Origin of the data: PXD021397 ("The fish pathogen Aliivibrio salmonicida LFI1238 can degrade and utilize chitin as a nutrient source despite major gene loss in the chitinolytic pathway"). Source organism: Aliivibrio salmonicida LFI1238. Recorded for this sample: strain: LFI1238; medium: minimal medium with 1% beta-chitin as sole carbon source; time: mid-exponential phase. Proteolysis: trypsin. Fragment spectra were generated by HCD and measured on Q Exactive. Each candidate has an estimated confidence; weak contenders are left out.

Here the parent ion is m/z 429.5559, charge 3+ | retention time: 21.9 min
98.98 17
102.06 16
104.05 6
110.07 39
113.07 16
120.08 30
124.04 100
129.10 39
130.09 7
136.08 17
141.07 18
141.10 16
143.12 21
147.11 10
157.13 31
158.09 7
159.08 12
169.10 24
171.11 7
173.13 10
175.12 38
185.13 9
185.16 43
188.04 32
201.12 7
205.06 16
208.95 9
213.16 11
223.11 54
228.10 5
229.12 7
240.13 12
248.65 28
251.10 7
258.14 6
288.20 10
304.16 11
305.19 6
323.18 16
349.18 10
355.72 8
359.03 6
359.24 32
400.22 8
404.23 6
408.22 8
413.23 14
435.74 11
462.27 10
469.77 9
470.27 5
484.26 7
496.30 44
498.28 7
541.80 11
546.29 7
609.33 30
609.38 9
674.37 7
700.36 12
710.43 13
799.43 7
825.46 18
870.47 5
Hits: {"GM[Oxidation]SGLDTLHALR": "near certain"}
Modified residues: oxidation on M2
Chemical formula: C53H91N17O18S
Calculated monoisotopic mass: 1285.6449 Da
Mass error: +0.8 ppm
Share of listed intensity explained: 34%
Bond coverage: 10 of 11
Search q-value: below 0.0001
From protein: Nitrate/nitrite response regulator protein NarP (narP, B6EJS3)
Species: Aliivibrio salmonicida
Precursor neutral mass: 1285.646 Da
Peak labels: 496.30: y4+ | 110.07: imm. H | 175.12: y1+ | 359.24: y3+ | 248.65: y4++ | 825.46: y7+ | 141.07: b2-CH4SO+ | 205.06: b2+ | 413.23: y7++ | 710.43: y6+ | 240.13: internal-SGL-H2O | 541.80: y10++ | 288.20: y2+ | 609.38: y5+ | 469.77: y8++ | 355.72: y6++ | 408.22: precursor-CH4SO+++ | 498.28: y9++ | 158.09: y1-NH3+ | 258.14: internal-SGL | 305.19: y5++ | 404.23: y7-H2O++ | 104.05: imm. M | 228.10: b3-CH4SO+